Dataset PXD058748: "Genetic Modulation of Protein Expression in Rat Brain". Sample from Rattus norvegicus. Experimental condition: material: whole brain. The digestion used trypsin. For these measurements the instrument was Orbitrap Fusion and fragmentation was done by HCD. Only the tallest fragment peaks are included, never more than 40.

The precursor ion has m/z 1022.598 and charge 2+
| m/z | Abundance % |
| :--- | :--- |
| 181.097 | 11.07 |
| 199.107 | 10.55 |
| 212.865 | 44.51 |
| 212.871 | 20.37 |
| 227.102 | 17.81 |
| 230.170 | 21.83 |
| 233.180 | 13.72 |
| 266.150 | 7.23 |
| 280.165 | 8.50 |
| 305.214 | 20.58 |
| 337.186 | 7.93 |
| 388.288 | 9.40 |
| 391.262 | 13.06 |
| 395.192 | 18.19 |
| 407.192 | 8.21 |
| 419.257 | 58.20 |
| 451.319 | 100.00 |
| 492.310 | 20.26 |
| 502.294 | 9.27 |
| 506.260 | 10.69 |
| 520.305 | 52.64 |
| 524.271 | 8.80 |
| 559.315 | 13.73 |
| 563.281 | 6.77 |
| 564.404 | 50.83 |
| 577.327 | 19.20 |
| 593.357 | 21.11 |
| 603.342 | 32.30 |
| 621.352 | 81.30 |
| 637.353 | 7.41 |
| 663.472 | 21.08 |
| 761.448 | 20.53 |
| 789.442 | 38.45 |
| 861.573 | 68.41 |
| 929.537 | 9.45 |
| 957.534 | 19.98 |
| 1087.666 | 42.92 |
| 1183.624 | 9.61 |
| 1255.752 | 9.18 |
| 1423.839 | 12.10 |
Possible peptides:
  (tmtpro)-NTTPAPAPEPTVIK(tmtpro) (confidence 99%)
Modifications: a TMTpro tag on the N-terminus and a TMTpro tag on K14 | Explained intensity: 83% | Precursor neutral mass: 2043.181 Da
Ions assigned: y1 at 451.319 | b3 at 621.352 | y5 at 861.573 | b1 at 419.257 | b2 at 520.305 | y2 at 564.404 | y7 at 1087.666 | b5 at 789.442 | b3-H2O at 603.342 | a3 at 593.357 | y3 at 663.472 | cleaved tag at 305.214 | a5 at 761.448 | a2 at 492.310 | b7 at 957.534 | PAPE internal at 395.192 | PE internal at 227.102 | a1 at 391.262 | y11 at 1423.839 | TP-H2O internal at 181.097 | TP internal at 199.107 | b9 at 1183.624 | a7 at 929.537 | b2-H2O at 502.294 | y9 at 1255.752 | PEPTV internal at 524.271 | PAPA internal at 337.186 | PEPTVI internal at 637.353 | PAP internal at 266.150 | PAPAPE internal at 563.281